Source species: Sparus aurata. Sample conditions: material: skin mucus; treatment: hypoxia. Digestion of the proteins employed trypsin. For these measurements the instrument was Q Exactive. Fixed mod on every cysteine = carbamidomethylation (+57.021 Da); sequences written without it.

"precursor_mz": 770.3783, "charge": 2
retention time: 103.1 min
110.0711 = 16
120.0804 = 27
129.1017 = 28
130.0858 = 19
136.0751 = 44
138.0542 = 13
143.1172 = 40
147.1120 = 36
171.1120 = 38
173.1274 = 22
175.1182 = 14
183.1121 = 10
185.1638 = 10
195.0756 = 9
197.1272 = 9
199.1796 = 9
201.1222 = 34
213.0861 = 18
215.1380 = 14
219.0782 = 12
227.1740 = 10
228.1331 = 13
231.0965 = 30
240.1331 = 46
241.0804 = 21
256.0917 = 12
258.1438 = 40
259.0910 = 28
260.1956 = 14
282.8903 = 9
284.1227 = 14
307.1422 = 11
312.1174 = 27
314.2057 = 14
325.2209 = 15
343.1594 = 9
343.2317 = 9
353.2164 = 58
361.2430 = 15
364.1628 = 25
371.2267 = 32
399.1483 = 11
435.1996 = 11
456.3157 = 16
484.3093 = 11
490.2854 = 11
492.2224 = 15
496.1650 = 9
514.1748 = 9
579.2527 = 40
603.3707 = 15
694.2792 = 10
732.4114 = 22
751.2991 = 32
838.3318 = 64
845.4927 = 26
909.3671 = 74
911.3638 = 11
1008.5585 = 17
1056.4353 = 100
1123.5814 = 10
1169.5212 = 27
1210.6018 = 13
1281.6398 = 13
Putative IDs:
1. GISLLFASGDSGAGCK (confident)
Precursor error: +1.4 ppm
Bond coverage: 14 of 15
Observed mass: 1538.742 Da
Assignments:
120.0804	imm. F
129.1017	y1-H2O
130.0858	y1-NH3
143.1172	a2
147.1120	y1
171.1120	b2
173.1274	int(IS-CO)
183.1121	int(IS-H2O)
199.1796	int(LL-CO)
201.1222	int(IS)
227.1740	int(LL)
240.1331	b3-H2O
258.1438	b3
307.1422	y2
314.2057	int(ISL)
343.2317	a4
353.2164	b4-H2O
364.1628	y3
371.2267	b4
435.1996	y4
456.3157	a5
484.3093	b5
492.2224	y5
579.2527	y6
694.2792	y7
751.2991	y8
838.3318	y9
909.3671	y10
1056.4353	y11
1169.5212	y12